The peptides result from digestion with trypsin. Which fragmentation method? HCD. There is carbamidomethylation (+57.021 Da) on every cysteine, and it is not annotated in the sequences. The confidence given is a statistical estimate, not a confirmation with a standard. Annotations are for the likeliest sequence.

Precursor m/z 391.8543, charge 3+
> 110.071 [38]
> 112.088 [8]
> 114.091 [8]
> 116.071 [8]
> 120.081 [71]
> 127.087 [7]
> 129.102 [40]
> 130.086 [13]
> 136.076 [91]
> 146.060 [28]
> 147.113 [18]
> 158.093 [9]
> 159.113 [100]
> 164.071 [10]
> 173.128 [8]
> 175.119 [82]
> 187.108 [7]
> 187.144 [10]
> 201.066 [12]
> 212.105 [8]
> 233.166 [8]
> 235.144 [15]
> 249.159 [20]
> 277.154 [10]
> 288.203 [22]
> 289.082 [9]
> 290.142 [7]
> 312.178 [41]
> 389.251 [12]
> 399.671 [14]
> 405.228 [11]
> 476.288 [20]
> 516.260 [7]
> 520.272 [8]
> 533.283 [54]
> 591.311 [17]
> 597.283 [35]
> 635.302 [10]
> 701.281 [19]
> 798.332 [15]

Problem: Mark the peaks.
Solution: 175.119 -> y1+ +R, 312.178 -> y2+ +H, 701.281 -> y5+ +NCD, 798.332 -> y6+ +P, 399.671 -> y6++, 277.154 -> b2+ +LY, 158.093 -> y1-NH3+, 249.159 -> a2+, 110.071 -> imm. H, 112.088 -> imm. R-NH3, 136.076 -> imm. Y

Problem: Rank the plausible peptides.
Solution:
  LYVPNCDHR [confident]